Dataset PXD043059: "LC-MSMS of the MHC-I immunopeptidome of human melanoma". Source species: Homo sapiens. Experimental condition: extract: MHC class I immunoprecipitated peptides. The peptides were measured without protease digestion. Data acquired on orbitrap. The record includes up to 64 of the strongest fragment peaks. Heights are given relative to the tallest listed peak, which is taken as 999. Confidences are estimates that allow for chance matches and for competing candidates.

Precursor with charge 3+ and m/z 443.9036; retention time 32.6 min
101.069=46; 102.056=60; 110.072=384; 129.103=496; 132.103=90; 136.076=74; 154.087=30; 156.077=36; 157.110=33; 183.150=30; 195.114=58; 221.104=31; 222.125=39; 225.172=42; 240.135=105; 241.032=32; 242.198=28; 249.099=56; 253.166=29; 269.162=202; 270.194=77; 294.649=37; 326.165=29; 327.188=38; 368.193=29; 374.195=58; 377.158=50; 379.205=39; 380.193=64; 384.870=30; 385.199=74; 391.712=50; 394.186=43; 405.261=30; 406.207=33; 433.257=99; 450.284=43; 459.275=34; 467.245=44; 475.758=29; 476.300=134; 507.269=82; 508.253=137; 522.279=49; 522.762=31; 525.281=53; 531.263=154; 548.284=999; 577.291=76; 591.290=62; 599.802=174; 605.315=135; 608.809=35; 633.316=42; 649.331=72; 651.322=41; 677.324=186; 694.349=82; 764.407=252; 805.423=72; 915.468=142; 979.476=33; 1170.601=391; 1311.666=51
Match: RLYDEKQQHI (prob. 0.99)
Mass error: +4.0 ppm; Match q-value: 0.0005; Source protein: E3 ubiquitin-protein ligase Mdm2 (MDM2, Q00987); Taxon: Homo sapiens; Measured neutral mass: 1328.689 Da; Order not fixed by the main ion series: R1-L2
Fragment ions: [(102.06, "imm(E)"), (110.07, "imm(H)"), (132.10, "y1"), (136.08, "imm(Y)"), (242.20, "a2"), (253.17, "b2-NH3"), (269.16, "y2"), (270.19, "b2"), (327.19, "y5++"), (380.19, "y3-NH3"), (391.71, "y6++"), (394.19, "internal-QQH"), (405.26, "a3"), (433.26, "b3"), (467.25, "b7++"), (507.27, "y4-H2O"), (508.25, "y4-NH3"), (522.28, "internal-KQQH"), (522.76, "b8-NH3++"), (525.28, "y4"), (548.28, "b4"), (591.29, "b9-NH3++"), (599.80, "b9++"), (649.33, "a5"), (677.32, "b5"), (764.41, "y6-H2O"), (805.42, "b6"), (915.47, "b7-H2O")]